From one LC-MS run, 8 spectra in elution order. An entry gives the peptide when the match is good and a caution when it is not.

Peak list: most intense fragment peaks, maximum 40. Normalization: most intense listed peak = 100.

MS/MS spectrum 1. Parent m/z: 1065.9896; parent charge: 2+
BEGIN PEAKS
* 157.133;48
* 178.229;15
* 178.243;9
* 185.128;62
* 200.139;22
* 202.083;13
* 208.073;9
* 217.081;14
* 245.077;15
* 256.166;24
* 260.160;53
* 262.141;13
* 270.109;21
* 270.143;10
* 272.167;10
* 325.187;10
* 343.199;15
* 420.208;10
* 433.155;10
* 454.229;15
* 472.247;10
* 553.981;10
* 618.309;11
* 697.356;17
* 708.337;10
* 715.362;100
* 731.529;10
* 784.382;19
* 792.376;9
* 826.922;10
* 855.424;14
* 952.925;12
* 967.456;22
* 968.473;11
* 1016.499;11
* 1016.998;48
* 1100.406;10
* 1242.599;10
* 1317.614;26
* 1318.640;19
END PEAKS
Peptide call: VKDEFTAEKEAS(+79.97)PPTSADK with an M+1 precursor, probability 90%
Assigned peaks:
BEGIN PEAKS
* 157.133;48 (unknown)
* 178.229;15 (unknown)
* 178.243;9 (unknown)
* 185.128;62 (unknown)
* 200.139;22 (unknown)
* 202.083;13 (unknown)
* 208.073;9 (unknown)
* 217.081;14 (unknown)
* 245.077;15 (unknown)
* 256.166;24 (unknown)
* 260.160;53 (unknown)
* 262.141;13 (y(2))
* 270.109;21 (unknown)
* 270.143;10 (unknown)
* 272.167;10 (unknown)
* 325.187;10 (b(3)-18)
* 343.199;15 (b(3))
* 420.208;10 (y(4))
* 433.155;10 (unknown)
* 454.229;15 (b(4)-18)
* 472.247;10 (b(4))
* 553.981;10 (unknown)
* 618.309;11 (y(6))
* 697.356;17 (y(7)-18)
* 708.337;10 (unknown)
* 715.362;100 (y(7))
* 731.529;10 (unknown)
* 784.382;19 (y(8)-98)
* 792.376;9 (unknown)
* 826.922;10 (unknown)
* 855.424;14 (y(9)-98)
* 952.925;12 (unknown)
* 967.456;22 (unknown)
* 968.473;11 (unknown)
* 1016.499;11 (p-98^2+)
* 1016.998;48 (p-98^2+ 13C)
* 1100.406;10 (unknown)
* 1242.599;10 (unknown)
* 1317.614;26 (b(12)-98)
* 1318.640;19 (unknown)
END PEAKS

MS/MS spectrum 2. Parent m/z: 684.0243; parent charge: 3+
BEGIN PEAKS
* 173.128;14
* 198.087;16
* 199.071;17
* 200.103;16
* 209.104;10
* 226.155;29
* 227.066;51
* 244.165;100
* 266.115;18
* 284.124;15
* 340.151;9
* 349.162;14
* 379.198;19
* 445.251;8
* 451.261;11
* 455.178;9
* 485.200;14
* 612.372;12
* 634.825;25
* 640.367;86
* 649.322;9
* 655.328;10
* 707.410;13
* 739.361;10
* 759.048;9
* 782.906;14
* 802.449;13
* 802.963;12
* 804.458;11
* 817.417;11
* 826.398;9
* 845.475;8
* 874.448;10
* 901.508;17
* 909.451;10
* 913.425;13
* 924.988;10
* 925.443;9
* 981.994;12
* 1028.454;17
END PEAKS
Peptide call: AHGTPPPVS(+79.97)PKPPPPPTAPK, probability 55%; AHGT(+79.97)PPPVSPKPPPPPTAPK, probability 35%
Assigned peaks (top candidate):
BEGIN PEAKS
* 173.128;14 (unknown)
* 198.087;16 (unknown)
* 199.071;17 (unknown)
* 200.103;16 (unknown)
* 209.104;10 (b(2))
* 226.155;29 (y(2)-18)
* 227.066;51 (unknown)
* 244.165;100 (y(2))
* 266.115;18 (unknown)
* 284.124;15 (unknown)
* 340.151;9 (unknown)
* 349.162;14 (b(4)-18)
* 379.198;19 (b(8)^2+)
* 445.251;8 (unknown)
* 451.261;11 (y(9)^2+)
* 455.178;9 (unknown)
* 485.200;14 (unknown)
* 612.372;12 (unknown)
* 634.825;25 (unknown)
* 640.367;86 (unknown)
* 649.322;9 (unknown)
* 655.328;10 (unknown)
* 707.410;13 (y(7))
* 739.361;10 (unknown)
* 759.048;9 (unknown)
* 782.906;14 (unknown)
* 802.449;13 (unknown)
* 802.963;12 (unknown)
* 804.458;11 (y(8))
* 817.417;11 (unknown)
* 826.398;9 (unknown)
* 845.475;8 (unknown)
* 874.448;10 (unknown)
* 901.508;17 (y(9))
* 909.451;10 (unknown)
* 913.425;13 (unknown)
* 924.988;10 (unknown)
* 925.443;9 (unknown)
* 981.994;12 (unknown)
* 1028.454;17 (unknown)
END PEAKS

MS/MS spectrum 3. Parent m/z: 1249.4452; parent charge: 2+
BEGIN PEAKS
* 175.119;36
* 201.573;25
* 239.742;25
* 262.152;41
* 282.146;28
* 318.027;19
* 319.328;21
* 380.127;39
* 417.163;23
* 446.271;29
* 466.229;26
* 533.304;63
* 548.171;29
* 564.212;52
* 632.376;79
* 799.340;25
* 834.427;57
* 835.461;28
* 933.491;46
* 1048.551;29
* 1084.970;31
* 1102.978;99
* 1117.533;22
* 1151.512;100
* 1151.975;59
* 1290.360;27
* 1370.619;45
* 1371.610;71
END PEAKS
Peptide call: SC(+57.02)DNASAKS(+79.97)S(+79.97)DS(+79.97)DVSDVSAISR, probability 40%; SC(+57.02)DNAS(+79.97)AKS(+79.97)SDS(+79.97)DVSDVSAISR, probability 20%; SC(+57.02)DNAS(+79.97)AKSS(+79.97)DS(+79.97)DVSDVSAISR, probability 10%; something else, probability 30%
Assigned peaks (top candidate):
BEGIN PEAKS
* 175.119;36 (y(1))
* 201.573;25 (unknown)
* 239.742;25 (unknown)
* 262.152;41 (y(2))
* 282.146;28 (unknown)
* 318.027;19 (unknown)
* 319.328;21 (unknown)
* 380.127;39 (unknown)
* 417.163;23 (internal DVSD)
* 446.271;29 (y(4))
* 466.229;26 (unknown)
* 533.304;63 (y(5))
* 548.171;29 (b(5))
* 564.212;52 (unknown)
* 632.376;79 (y(6))
* 799.340;25 (unknown)
* 834.427;57 (y(8))
* 835.461;28 (unknown)
* 933.491;46 (y(9))
* 1048.551;29 (unknown)
* 1084.970;31 (unknown)
* 1102.978;99 (unknown)
* 1117.533;22 (y(11)-98)
* 1151.512;100 (unknown)
* 1151.975;59 (unknown)
* 1290.360;27 (unknown)
* 1370.619;45 (unknown)
* 1371.610;71 (unknown)
END PEAKS

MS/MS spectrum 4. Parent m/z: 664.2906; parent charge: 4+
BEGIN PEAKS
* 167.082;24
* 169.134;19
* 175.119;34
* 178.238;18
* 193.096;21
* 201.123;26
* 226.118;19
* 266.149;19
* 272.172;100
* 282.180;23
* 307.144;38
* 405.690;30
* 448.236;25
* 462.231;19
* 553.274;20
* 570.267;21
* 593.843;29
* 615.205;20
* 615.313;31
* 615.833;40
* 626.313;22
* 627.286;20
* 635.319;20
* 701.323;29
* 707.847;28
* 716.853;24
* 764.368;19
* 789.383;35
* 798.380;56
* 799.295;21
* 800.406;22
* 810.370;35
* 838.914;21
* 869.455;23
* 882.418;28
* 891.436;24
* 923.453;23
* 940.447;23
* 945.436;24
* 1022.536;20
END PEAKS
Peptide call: AKTDHGAEIVY(+79.97)KS(+79.97)PVVSGDTS(+79.97)PR, probability 70%; AKTDHGAEIVY(+79.97)KS(+79.97)PVVS(+79.97)GDTSPR, probability 10%; AKTDHGAEIVY(+79.97)KS(+79.97)PVVSGDT(+79.97)SPR, probability 5%; something else, probability 15%
Assigned peaks (top candidate):
BEGIN PEAKS
* 167.082;24 (unknown)
* 169.134;19 (unknown)
* 175.119;34 (y(1))
* 178.238;18 (unknown)
* 193.096;21 (unknown)
* 201.123;26 (unknown)
* 226.118;19 (unknown)
* 266.149;19 (unknown)
* 272.172;100 (y(2))
* 282.180;23 (unknown)
* 307.144;38 (unknown)
* 405.690;30 (b(8)^2+)
* 448.236;25 (unknown)
* 462.231;19 (b(9)^2+)
* 553.274;20 (b(5))
* 570.267;21 (unknown)
* 593.843;29 (unknown)
* 615.205;20 (unknown)
* 615.313;31 (unknown)
* 615.833;40 (unknown)
* 626.313;22 (unknown)
* 627.286;20 (unknown)
* 635.319;20 (unknown)
* 701.323;29 (y(7)-98)
* 707.847;28 (unknown)
* 716.853;24 (unknown)
* 764.368;19 (unknown)
* 789.383;35 (unknown)
* 798.380;56 (unknown)
* 799.295;21 (y(7))
* 800.406;22 (unknown)
* 810.370;35 (b(8))
* 838.914;21 (unknown)
* 869.455;23 (unknown)
* 882.418;28 (unknown)
* 891.436;24 (unknown)
* 923.453;23 (b(9))
* 940.447;23 (unknown)
* 945.436;24 (unknown)
* 1022.536;20 (b(10))
END PEAKS

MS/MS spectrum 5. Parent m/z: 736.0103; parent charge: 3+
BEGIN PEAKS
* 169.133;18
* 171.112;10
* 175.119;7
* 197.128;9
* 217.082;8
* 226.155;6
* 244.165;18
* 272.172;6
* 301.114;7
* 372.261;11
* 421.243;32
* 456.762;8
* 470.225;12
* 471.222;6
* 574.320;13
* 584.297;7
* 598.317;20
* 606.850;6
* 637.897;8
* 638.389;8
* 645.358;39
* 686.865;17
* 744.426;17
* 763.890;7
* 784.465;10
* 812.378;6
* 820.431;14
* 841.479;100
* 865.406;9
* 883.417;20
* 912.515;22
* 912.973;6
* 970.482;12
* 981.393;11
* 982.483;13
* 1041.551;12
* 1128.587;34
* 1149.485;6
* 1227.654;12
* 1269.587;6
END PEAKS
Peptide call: DASPGRGSHSQSSS(+79.97)PGALTLGR with an M+1 precursor, probability 25%; DASPGRGSHSQSS(+79.97)SPGALTLGR with an M+1 precursor, probability 10%; DASPGRGSHS(+79.97)QSSSPGALTLGR with an M+1 precursor, probability 5%; DASPGRGSHSQS(+79.97)SSPGALTLGR with an M+1 precursor, probability 5%; something else, probability 55%
Assigned peaks (top candidate):
BEGIN PEAKS
* 169.133;18 (unknown)
* 171.112;10 (unknown)
* 175.119;7 (y(1))
* 197.128;9 (unknown)
* 217.082;8 (unknown)
* 226.155;6 (unknown)
* 244.165;18 (unknown)
* 272.172;6 (unknown)
* 301.114;7 (unknown)
* 372.261;11 (unknown)
* 421.243;32 (unknown)
* 456.762;8 (unknown)
* 470.225;12 (unknown)
* 471.222;6 (unknown)
* 574.320;13 (unknown)
* 584.297;7 (unknown)
* 598.317;20 (unknown)
* 606.850;6 (unknown)
* 637.897;8 (unknown)
* 638.389;8 (unknown)
* 645.358;39 (unknown)
* 686.865;17 (unknown)
* 744.426;17 (unknown)
* 763.890;7 (unknown)
* 784.465;10 (y(8))
* 812.378;6 (unknown)
* 820.431;14 (unknown)
* 841.479;100 (unknown)
* 865.406;9 (b(9))
* 883.417;20 (unknown)
* 912.515;22 (unknown)
* 912.973;6 (unknown)
* 970.482;12 (unknown)
* 981.393;11 (unknown)
* 982.483;13 (unknown)
* 1041.551;12 (unknown)
* 1128.587;34 (unknown)
* 1149.485;6 (b(12)-18)
* 1227.654;12 (unknown)
* 1269.587;6 (unknown)
END PEAKS

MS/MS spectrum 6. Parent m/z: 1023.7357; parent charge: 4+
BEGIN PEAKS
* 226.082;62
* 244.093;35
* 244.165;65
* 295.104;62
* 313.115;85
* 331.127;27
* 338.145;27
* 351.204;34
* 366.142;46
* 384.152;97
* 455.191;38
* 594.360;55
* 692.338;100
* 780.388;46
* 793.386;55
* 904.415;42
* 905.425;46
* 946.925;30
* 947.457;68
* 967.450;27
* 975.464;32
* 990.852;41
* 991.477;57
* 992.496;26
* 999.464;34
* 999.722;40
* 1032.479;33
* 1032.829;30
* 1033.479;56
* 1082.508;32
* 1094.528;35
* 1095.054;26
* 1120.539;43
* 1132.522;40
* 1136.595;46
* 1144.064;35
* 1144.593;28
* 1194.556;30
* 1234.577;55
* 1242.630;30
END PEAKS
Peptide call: ENSAAPSPGRPQSAS(+79.97)PAKEEQKSETLVNAQQTPLGT(+79.97)PK with an M+1 precursor, probability 35%; ENSAAPSPGRPQS(+79.97)ASPAKEEQKSETLVNAQQTPLGT(+79.97)PK with an M+1 precursor, probability 10%; ENSAAPS(+79.97)PGRPQSASPAKEEQKSETLVNAQQTPLGT(+79.97)PK with an M+1 precursor, probability 5%; something else, probability 50%
Assigned peaks (top candidate):
BEGIN PEAKS
* 226.082;62 (b(2)-18)
* 244.093;35 (b(2))
* 244.165;65 (y(2))
* 295.104;62 (unknown)
* 313.115;85 (b(3)-18)
* 331.127;27 (b(3))
* 338.145;27 (unknown)
* 351.204;34 (unknown)
* 366.142;46 (unknown)
* 384.152;97 (b(4)-18)
* 455.191;38 (b(5)-18)
* 594.360;55 (y(6)-98)
* 692.338;100 (y(6))
* 780.388;46 (unknown)
* 793.386;55 (y(7))
* 904.415;42 (y(8)-17)
* 905.425;46 (y(8)-17 13C)
* 946.925;30 (unknown)
* 947.457;68 (unknown)
* 967.450;27 (b(10))
* 975.464;32 (unknown)
* 990.852;41 (unknown)
* 991.477;57 (unknown)
* 992.496;26 (unknown)
* 999.464;34 (unknown)
* 999.722;40 (unknown)
* 1032.479;33 (y(9)-17)
* 1032.829;30 (unknown)
* 1033.479;56 (y(9)-17 13C)
* 1082.508;32 (unknown)
* 1094.528;35 (unknown)
* 1095.054;26 (unknown)
* 1120.539;43 (y(10))
* 1132.522;40 (unknown)
* 1136.595;46 (y(11)-98)
* 1144.064;35 (unknown)
* 1144.593;28 (unknown)
* 1194.556;30 (unknown)
* 1234.577;55 (y(11))
* 1242.630;30 (unknown)
END PEAKS

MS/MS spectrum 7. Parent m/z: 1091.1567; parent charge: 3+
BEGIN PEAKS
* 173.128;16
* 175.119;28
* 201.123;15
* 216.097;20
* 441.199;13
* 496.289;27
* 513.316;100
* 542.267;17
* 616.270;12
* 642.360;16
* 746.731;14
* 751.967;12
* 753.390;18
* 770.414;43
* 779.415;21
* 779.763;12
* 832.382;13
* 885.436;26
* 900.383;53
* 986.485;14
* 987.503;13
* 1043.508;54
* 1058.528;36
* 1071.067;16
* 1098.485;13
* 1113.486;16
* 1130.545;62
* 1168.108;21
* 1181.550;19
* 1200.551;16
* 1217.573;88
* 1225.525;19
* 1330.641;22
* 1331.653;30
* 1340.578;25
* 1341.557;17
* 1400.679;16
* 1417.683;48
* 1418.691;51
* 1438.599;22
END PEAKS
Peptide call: GDADTRTNS(+79.97)PDLDSQSLSLSSGTDQEPLQR with an M+1 precursor, probability 80%; GDADTRT(+79.97)NSPDLDSQSLSLSSGTDQEPLQR with an M+1 precursor, probability 10%; GDADT(+79.97)RTNSPDLDSQSLSLSSGTDQEPLQR with an M+1 precursor, probability 5%
Assigned peaks (top candidate):
BEGIN PEAKS
* 173.128;16 (internal SL-28)
* 175.119;28 (y(1))
* 201.123;15 (internal SL)
* 216.097;20 (a(3))
* 441.199;13 (internal PDLD)
* 496.289;27 (y(4)-17)
* 513.316;100 (y(4))
* 542.267;17 (unknown)
* 616.270;12 (b(6))
* 642.360;16 (y(5))
* 746.731;14 (unknown)
* 751.967;12 (unknown)
* 753.390;18 (y(6)-17)
* 770.414;43 (y(6))
* 779.415;21 (unknown)
* 779.763;12 (unknown)
* 832.382;13 (unknown)
* 885.436;26 (y(7))
* 900.383;53 (b(9)-98)
* 986.485;14 (y(8))
* 987.503;13 (unknown)
* 1043.508;54 (y(9))
* 1058.528;36 (unknown)
* 1071.067;16 (unknown)
* 1098.485;13 (unknown)
* 1113.486;16 (unknown)
* 1130.545;62 (y(10))
* 1168.108;21 (unknown)
* 1181.550;19 (unknown)
* 1200.551;16 (y(11)-17)
* 1217.573;88 (y(11))
* 1225.525;19 (b(12)-98)
* 1330.641;22 (y(12))
* 1331.653;30 (y(12) 13C)
* 1340.578;25 (b(13)-98)
* 1341.557;17 (unknown)
* 1400.679;16 (y(13)-17)
* 1417.683;48 (y(13))
* 1418.691;51 (y(13) 13C)
* 1438.599;22 (unknown)
END PEAKS

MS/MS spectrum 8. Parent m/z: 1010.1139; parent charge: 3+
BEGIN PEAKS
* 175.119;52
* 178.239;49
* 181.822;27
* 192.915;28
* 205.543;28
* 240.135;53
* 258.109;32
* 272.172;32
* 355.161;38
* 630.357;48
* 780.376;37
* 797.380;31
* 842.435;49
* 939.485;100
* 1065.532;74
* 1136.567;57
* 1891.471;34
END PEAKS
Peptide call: GSWPHPTGLDGGSGETQEAGS(+79.97)PPDLASSPR with an M+1 precursor, probability 60%; something else, probability 40%
Assigned peaks:
BEGIN PEAKS
* 175.119;52 (y(1))
* 178.239;49 (unknown)
* 181.822;27 (unknown)
* 192.915;28 (unknown)
* 205.543;28 (unknown)
* 240.135;53 (unknown)
* 258.109;32 (internal QE)
* 272.172;32 (y(2))
* 355.161;38 (unknown)
* 630.357;48 (y(6))
* 780.376;37 (unknown)
* 797.380;31 (unknown)
* 842.435;49 (y(8))
* 939.485;100 (y(9))
* 1065.532;74 (y(11)-98)
* 1136.567;57 (y(12)-98)
* 1891.471;34 (unknown)
END PEAKS

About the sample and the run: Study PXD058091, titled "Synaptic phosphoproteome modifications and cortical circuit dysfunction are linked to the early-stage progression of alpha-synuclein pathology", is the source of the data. The sample was obtained from Mus musculus. Digestion was done with trypsin. For these measurements the instrument was Orbitrap Fusion Lumos and fragmentation was done by HCD.